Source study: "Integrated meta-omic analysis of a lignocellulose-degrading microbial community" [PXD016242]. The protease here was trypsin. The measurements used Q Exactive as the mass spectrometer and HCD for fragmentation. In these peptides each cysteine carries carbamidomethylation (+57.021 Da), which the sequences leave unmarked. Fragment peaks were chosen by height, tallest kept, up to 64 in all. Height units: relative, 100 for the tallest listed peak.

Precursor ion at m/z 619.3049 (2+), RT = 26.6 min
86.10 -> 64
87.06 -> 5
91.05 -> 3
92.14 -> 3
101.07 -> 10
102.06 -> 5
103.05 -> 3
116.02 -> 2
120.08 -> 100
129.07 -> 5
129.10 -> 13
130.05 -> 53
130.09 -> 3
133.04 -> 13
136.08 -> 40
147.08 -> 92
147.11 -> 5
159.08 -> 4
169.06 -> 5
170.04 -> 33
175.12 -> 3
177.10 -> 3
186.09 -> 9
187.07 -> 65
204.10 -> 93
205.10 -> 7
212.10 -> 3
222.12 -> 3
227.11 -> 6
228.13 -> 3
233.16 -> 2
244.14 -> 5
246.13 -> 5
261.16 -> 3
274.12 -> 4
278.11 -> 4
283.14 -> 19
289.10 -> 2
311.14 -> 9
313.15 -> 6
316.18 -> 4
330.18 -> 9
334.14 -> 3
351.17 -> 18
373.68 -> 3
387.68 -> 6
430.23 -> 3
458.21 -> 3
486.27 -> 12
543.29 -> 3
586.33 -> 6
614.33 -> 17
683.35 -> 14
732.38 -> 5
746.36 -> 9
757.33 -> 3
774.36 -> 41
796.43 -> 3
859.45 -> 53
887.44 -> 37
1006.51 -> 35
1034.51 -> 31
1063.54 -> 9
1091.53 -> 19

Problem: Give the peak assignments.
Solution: 147.08: y1 +Q, 204.10: y2 +G, 351.17: y3 +F, 244.14: b2 +SR, 486.27: b4 +LE, 543.29: b5 +G, 614.33: b6 +A, 774.36: b7 +C, 387.68: b7²⁺, 887.44: b8 +I, 1034.51: b9 +F, 1091.53: b10 +G, 129.07: y1-H2O, 130.05: y1-NH3, 186.09: y2-H2O, 187.07: y2-NH3, 334.14: y3-NH3, 227.11: b2-NH3, 757.33: b7-NH3, 586.33: a6, 746.36: a7, 859.45: a8, 1006.51: a9, 1063.54: a10, 177.10: int FG-CO, 205.10: int FG, 246.13: int CI-CO, 274.12: int CI, 289.10: int GAC, 86.10: L/I immonium, 101.07: Q immonium, 102.06: E immonium, 120.08: F immonium, 133.04: C(cam) immonium

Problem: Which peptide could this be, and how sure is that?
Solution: SRLEGACIFGQ (very high, 99%)

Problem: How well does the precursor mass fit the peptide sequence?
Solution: Since the calculated m/z is 619.3033, the error works out to +2.5 ppm.

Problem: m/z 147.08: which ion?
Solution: That peak, m/z 147.08, is y1: the last residue (Q), charge 1+.

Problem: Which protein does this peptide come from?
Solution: Pyrophosphate--fructose 6-phosphate 1-phosphotransferase (pfp, A3DCA6, Acetivibrio thermocellus), residues 2 to 12.